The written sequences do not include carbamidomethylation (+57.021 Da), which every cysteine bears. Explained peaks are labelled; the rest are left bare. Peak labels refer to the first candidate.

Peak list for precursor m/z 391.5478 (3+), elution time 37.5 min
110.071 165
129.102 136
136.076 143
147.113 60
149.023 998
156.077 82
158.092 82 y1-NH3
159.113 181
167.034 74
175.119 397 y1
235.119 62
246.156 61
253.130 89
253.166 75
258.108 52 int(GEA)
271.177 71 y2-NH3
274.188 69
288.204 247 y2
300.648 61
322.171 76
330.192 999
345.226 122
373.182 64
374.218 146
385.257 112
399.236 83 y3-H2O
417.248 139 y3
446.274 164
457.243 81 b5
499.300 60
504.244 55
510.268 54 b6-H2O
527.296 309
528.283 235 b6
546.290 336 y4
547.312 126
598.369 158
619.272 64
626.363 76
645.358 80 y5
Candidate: AKGEAAVEEIR
Confidence: 99%
PTMs: none | Molecular formula: C49H85N15O18 | Share of listed intensity explained: 28% | Bond coverage: 6 of 10 | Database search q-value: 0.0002 | Protein: Possible oxidoreductase (Rv2263, O53537) | Residues: 49-59 | Order not fixed by the main ion series: A1-A5
Likely interfering peptide: IREAGVTTAVR/3 at m/z 391.56, with 274.188 is y2, 345.226 is y3, 446.274 is y4, 527.296 is b5, 626.363 is b6

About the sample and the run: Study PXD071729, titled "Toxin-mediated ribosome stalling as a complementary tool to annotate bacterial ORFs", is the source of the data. This one is from Mycobacterium tuberculosis H37Rv. Proteins were digested with trypsin. These spectra were measured on Orbitrap Eclipse.